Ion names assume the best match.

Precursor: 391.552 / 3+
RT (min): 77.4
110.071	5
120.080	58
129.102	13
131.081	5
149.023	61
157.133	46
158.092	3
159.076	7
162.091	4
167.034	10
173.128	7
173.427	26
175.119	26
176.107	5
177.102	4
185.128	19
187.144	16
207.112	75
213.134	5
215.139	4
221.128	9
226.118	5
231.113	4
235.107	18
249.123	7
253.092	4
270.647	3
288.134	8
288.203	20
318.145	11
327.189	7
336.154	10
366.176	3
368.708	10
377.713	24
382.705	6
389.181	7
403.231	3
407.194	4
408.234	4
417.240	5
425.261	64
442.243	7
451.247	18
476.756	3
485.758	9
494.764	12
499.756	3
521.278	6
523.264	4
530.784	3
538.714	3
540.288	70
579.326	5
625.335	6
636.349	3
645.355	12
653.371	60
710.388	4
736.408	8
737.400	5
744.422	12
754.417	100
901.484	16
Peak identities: 175.119 is y1; 288.203 is y2; 425.261 is y3; 213.134 is y3^2+; 540.288 is y4; 270.647 is y4^2+; 653.371 is y5; 327.189 is y5^2+; 754.417 is y6; 377.713 is y6^2+; 901.484 is y7; 451.247 is y7^2+; 494.764 is y8^2+; 185.128 is b2; 158.092 is y1-NH3; 408.234 is y3-NH3; 523.264 is y4-NH3; 636.349 is y5-NH3; 736.408 is y6-H2O; 737.400 is y6-NH3; 368.708 is y6-H2O^2+; 442.243 is y7-H2O^2+; 485.758 is y8-H2O^2+; 521.278 is y9-H2O^2+; 157.133 is a2; 131.081 is internal-AS-CO; 159.076 is internal-AS; 187.144 is internal-TI-CO; 207.112 is internal-SF-CO; 215.139 is internal-TI; 221.128 is internal-FT-CO; 231.113 is internal-FT-H2O; 235.107 is internal-SF; 249.123 is internal-FT; 253.092 is internal-DH; 318.145 is internal-SFT-H2O; 336.154 is internal-SFT; 366.176 is internal-IDH; 407.194 is internal-ASFT; 110.071 is imm. H; 120.080 is imm. F
Peptide: IASFTIDHIR
Estimated probability: 0.99
Alternative assignments: none close
Formula: C53H85N15O15
Calculated mass: 1171.6350 Da
Backbone bonds with an ion: 8 of 9
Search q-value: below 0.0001
Taxon: [Clostridium] asparagiforme
Measured neutral mass: 1171.634 Da
Order taken from the database: I1-A2

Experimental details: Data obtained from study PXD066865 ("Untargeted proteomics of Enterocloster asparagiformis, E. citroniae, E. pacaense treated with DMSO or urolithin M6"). Digestion enzyme: trypsin. Run on Orbitrap Fusion.